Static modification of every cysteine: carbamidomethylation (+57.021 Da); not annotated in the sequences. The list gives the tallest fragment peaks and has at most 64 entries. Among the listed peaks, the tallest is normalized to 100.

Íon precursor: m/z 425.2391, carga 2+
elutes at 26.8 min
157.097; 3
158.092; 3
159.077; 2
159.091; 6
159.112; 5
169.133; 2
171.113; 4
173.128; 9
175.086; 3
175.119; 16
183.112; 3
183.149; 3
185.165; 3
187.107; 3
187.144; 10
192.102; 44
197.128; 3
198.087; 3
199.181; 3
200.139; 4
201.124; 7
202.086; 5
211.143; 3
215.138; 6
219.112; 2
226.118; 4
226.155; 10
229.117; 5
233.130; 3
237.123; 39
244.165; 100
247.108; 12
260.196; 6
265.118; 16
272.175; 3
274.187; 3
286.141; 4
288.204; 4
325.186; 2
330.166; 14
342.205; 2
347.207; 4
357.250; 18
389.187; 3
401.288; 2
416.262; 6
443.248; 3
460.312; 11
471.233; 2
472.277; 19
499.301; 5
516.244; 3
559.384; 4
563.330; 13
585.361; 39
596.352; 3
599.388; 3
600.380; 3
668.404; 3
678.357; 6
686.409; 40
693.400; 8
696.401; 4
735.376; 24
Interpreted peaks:
244.17: y2
357.25: y3
472.28: y4
585.36: y5
686.41: y6
265.12: b2
226.16: y2-H2O
668.40: y6-H2O
247.11: b2-H2O
237.12: a2
183.15: internal LP-CO
187.14: internal TI-CO
197.13: internal TI-H2O
201.12: internal ID-CO
211.14: internal LP
215.14: internal TI
229.12: internal ID
330.17: internal TID
342.21: internal IDL
443.25: internal TIDL
Leading candidate: YTIDLPK (99%)
PTMs: none
Calculated monoisotopic mass: 848.4644 Da
Share of listed intensity explained: 58%
Bonds covered: 5 of 6
Observed mass: 848.464 Da
Residues the ladder does not order: P6-K7

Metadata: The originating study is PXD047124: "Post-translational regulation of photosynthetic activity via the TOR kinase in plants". Sample source (organism): Nicotiana benthamiana. The sample: material: leaf; treatment: biotin labelling; time: 2 h; extract: streptavidin enrichment of biotinylated proteins. Digestion of the proteins employed trypsin. Instrument = Q Exactive; fragmentation = HCD.